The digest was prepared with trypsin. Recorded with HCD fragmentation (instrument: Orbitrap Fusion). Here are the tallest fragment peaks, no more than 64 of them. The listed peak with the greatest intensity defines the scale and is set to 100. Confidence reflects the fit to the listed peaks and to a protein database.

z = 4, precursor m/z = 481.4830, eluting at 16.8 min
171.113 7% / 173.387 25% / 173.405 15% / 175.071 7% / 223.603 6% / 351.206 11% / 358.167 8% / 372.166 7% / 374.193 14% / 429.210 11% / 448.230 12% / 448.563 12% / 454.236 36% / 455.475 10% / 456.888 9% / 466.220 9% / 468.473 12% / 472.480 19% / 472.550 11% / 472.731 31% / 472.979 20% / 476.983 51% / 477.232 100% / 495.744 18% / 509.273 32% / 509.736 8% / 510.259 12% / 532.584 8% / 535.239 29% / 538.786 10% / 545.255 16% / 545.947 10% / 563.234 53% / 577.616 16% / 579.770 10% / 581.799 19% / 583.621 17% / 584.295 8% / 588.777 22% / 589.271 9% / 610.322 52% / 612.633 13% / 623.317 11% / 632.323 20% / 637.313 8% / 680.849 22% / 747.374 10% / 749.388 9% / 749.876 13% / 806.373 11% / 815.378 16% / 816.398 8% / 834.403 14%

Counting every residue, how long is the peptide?
Residue count: 19.

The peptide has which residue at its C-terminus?
It is lysine (K).

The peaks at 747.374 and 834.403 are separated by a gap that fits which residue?
The observed gap, 87.029, agrees with the residue mass of serine (S), 87.032.

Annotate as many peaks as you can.
171.113: internal GL
175.071: b2
351.206: y3
372.166: b7-18^2+
374.193: y7^2+
454.236: y14^3+
476.983: p-18^4+
477.232: p-17^4+
509.273: y5
509.736: b10^2+
535.239: a5
545.255: b11^2+
563.234: b5
579.770: b12-18^2+
581.799: y12^2+
583.621: y17^3+
588.777: b12^2+
610.322: y6
612.633: y18^3+
623.317: y13-18^2+
632.323: y13^2+
680.849: y14^2+
747.374: y7
749.388: y15^2+
806.373: b17-18^2+
815.378: b17^2+
816.398: y8-18
834.403: y8

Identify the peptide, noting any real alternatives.
SSNHHPTSGLASHTSAGFK (almost certain)

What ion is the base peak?
The signal at m/z 477.232 corresponds to p-17^4+, namely the whole peptide after loss of ammonia.